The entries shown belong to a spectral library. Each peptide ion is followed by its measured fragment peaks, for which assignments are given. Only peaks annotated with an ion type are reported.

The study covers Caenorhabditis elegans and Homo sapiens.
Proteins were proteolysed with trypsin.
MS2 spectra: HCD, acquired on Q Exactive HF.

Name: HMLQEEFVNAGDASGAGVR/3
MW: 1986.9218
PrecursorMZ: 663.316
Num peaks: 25
158.0923 238 y1-NH3
175.1191 418 y1
186.0879 199 internal NA
214.1186 156 internal VN
244.0938 114 internal AGD
269.1064 319 b2
331.2094 112 y3
364.1807 152 b3-H2O
382.1895 156 b3
384.6705 108 b6++
459.2696 342 y5
510.2497 234 b4
546.3000 542 y6
600.2838 117 b10++
617.3372 748 y7
639.2925 319 b5
732.3645 314 y8
768.3358 862 b6
789.3860 999 y9
860.4255 380 y10
887.4073 146 a7
915.4040 727 b7
957.4423 175 y11-NH3
974.4670 531 y11
1014.4784 179 b8
Match confidence: very high, 99%

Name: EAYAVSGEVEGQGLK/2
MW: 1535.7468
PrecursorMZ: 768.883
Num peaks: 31
129.1024 83 y1-H2O
130.0862 55 y1-NH3
136.0758 999 immonium Y
143.1180 74 internal AV-CO
147.1130 114 y1
171.1129 84 internal AV
173.0924 183 a2
183.0767 90 b2-H2O
201.0873 428 b2
207.1128 94 internal AY-CO
229.1181 57 internal EV
235.1079 270 internal AY
274.1023 51 internal SGE
306.1457 77 internal AYA
317.2191 129 y3
346.1398 450 b3-H2O
364.1508 425 b3
373.1719 70 internal VSGE
407.1917 51 a4
417.1765 191 b4-H2O
435.1863 229 b4
445.2782 60 y4
502.2981 291 y5
631.3432 176 y6
730.4137 149 y7
859.4461 58 y8
916.4752 316 y9
985.4884 58 y10-H2O
1003.5079 830 y10
1102.5751 310 y11
1173.6144 190 y12
Match confidence: very high, 99%

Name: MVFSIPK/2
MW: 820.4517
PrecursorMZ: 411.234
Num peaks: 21
70.0658 457 immonium P
72.0815 347 immonium V
84.0814 267 immonium K-NH3
86.0970 996 immonium L/I
104.0534 500 immonium M
120.0811 300 immonium F
129.1024 286 y1-H2O
130.0867 127 y1-NH3
147.1130 233 y1
173.1280 53 internal SI-CO
183.1491 102 internal IP-CO
201.1229 104 internal SI
203.1215 904 a2
211.1450 104 internal IP
226.1552 161 y2-H2O
231.1161 157 b2
235.1085 52 internal FS
244.1657 999 y2
357.2485 58 y3
444.2826 54 y4
591.3511 145 y5
Match confidence: very high, 99%

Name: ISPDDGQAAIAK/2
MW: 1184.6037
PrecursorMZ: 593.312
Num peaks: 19
84.0815 145 immonium K-NH3
86.0971 999 immonium L/I
129.1026 305 y1-H2O
130.0863 165 y1-NH3
143.0821 137 internal AA
147.1128 431 y1
157.0971 233 internal SP-CO
173.1288 366 a2
185.0926 279 internal SP
201.1235 253 b2
213.0869 274 internal PD
218.1500 397 y2
328.1135 149 internal PDD
493.2512 954 y10++
658.3904 203 y7
773.4161 284 y8
888.4458 452 y9
967.4926 165 y10-H2O
985.4968 167 y10
Match confidence: very high, 99%